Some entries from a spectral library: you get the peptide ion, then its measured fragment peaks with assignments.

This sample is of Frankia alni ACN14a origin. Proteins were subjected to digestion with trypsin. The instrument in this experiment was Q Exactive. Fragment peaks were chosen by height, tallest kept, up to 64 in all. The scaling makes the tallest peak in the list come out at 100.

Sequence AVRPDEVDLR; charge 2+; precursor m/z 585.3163
84.045 6 imm. E-H2O
84.081 9
86.097 20 imm. L/I
101.071 10
110.072 17
112.088 8 imm. R-NH3
115.050 5
115.087 7
129.102 16
130.065 4
130.086 5
136.076 6
143.118 8 a2
147.113 9
155.081 4
157.109 3 y1-H2O
158.093 6 y1-NH3
159.077 4
159.092 5
169.134 6
171.113 5 b2
175.119 36 y1
185.092 5 int(PD-CO)
197.128 6
209.140 4
213.086 7 int(PD)
215.101 8 int(VD)
240.134 10
243.109 13
244.165 5
250.159 10
258.144 8
260.197 4
272.172 8
287.134 2
288.203 100 y2
324.129 10
327.213 8 b3
336.670 5
360.199 4
466.235 7
492.299 2
499.309 11
504.261 4
506.801 2
539.294 10 b5
556.223 4 int(PDEVD)
575.822 10
576.326 10
616.373 5
631.337 7 y5
672.333 18
735.350 4
745.381 7
747.464 4
793.384 4
797.431 4
810.448 4
814.456 5
827.432 13
843.420 10 y7
882.432 63 b8
884.413 4
910.464 5
Reliability: 0.99

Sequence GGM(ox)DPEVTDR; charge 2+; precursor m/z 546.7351
86.097 13
102.055 2 imm. E
110.071 3
112.087 3 imm. R-NH3
115.087 2
120.048 8
129.065 5
129.102 7
147.112 5
148.042 2
157.108 2 y1-H2O
158.092 2 y1-NH3
175.103 2
175.119 42 y1
180.077 2
198.087 6 b3-CH4SO
199.070 7
200.137 2
205.062 2
212.102 2
216.671 2
217.065 3
218.149 6
227.102 5 int(PE)
229.119 2 int(EV)
240.097 8
241.128 2
248.159 6
258.106 8
262.086 22 b3
263.069 15 int(M(ox)D)
267.108 2
282.181 2
290.146 4 y2
295.102 5
313.114 12 b4-CH4SO
320.089 6 int(GM(ox)D)
329.186 5
349.195 2
350.199 2
358.682 13 y6++
377.112 11 b4
391.193 19 y3
398.675 3
400.213 2
448.272 3
457.713 5
490.265 14 y4
505.730 8
514.736 8 p-CH4SO++
528.293 3
529.327 2
537.778 2
592.273 6
601.291 2 y5-H2O
619.307 9 y5
703.314 2
704.315 2
716.358 100 y6
720.337 2
721.329 5
831.385 22 y7
833.410 3
834.425 8
Reliability: 0.99

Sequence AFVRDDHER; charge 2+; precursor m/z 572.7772
110.072 6 imm. H
112.087 9 imm. R-NH3
113.071 5
115.087 7
120.082 15 imm. F
175.119 95 y1
191.119 33 a2
215.898 19
219.113 32 b2
355.092 6
407.203 22
441.220 100 y3
455.209 7 y7-NH3++
463.722 6 y7++
485.724 10 b8++
542.758 20
550.235 6
555.257 10
556.247 20 y4
563.774 62 p-H2O++
564.267 59 p-NH3++
589.306 18 b5
632.354 7
671.274 9 y5
704.338 86 b6
841.388 9 b7
909.418 11 y7-NH3
942.435 6
970.440 7 b8
987.471 8
Reliability: 0.99

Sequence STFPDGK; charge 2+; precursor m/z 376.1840
60.045 11 a1
70.066 15 imm. P
72.081 4
84.045 8
84.081 15 imm. K-NH3
86.097 19
98.060 9
101.071 4
101.108 3 imm. K
102.055 3
110.071 5
116.071 42
120.081 100 imm. F
129.066 5
129.102 22 y1-H2O
130.086 8 y1-NH3
143.082 37
147.113 13 y1
149.023 3
157.134 5
161.092 47 a2
171.076 11 b2-H2O
175.119 6
186.123 7 y2-H2O
187.107 3 y2-NH3
189.087 31 b2
204.134 53 y2
208.611 5 y4++
212.103 3
213.087 9 int(PD)
216.134 4
217.134 8 int(FP-CO)
221.128 12 int(TF-CO)
231.113 6 int(TF-H2O)
233.165 3
234.145 25
239.113 6
240.098 10
245.128 6 int(FP)
249.123 4 int(TF)
270.109 6 int(PDG)
282.144 5 y5++
288.118 4
288.201 5
290.150 6
318.145 7 b3-H2O
319.161 13 y3
337.186 3
342.144 3
345.678 3
347.229 3
360.154 7 int(FPD)
366.707 5
386.182 6
387.170 4
398.203 10 y4-H2O
399.201 3
416.213 65 y4
435.186 2
472.259 4
494.297 4
499.265 3
545.271 7 y5-H2O
563.282 34 y5
Reliability: 0.99

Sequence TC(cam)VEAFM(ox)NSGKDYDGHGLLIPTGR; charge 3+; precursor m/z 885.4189
213.087 7
227.049 11
232.112 6
234.091 13 a2
262.086 75 b2
270.145 26
284.124 5
300.155 6 int(VEA)
361.153 21 b3
414.246 23
430.241 100 y4
482.290 8 y9++
490.196 13 b4
510.798 8 y10++
543.324 25 y5
561.231 6 b5
650.350 5
656.411 26 y6
701.356 5
729.345 5
769.494 17 y7
798.718 6
799.916 7 y15++
802.401 6
826.516 43 y8
843.430 13 y16++
864.081 8 p-CH4SO+++
867.445 18
868.437 26
879.750 6 p-NH3+++
891.939 6 y17-NH3++
900.454 15 y17++
900.966 10
901.445 7
930.463 6
931.472 6
941.969 12 y18-CH4SO++
963.561 6 y9
973.974 11 y18++
985.471 6
1015.511 14 y19-CH4SO++
1020.594 23 y10
1047.504 20 y19++
1051.026 14 y20-CH4SO++
1083.032 15 y20++
1102.518 6
1103.519 7
1106.543 7
1115.550 12 y21-CH4SO++
1135.612 7 y11
1138.542 6 y21-H2O++
1147.547 16 y21++
1148.565 9
1165.098 9
1165.581 19
1166.568 8
1179.504 8
1197.093 11 y22++
1197.584 19 y22++ M+1
1271.609 9
1298.692 11 y12
1381.637 6
1382.631 13
1413.711 14 y13
Reliability: 0.99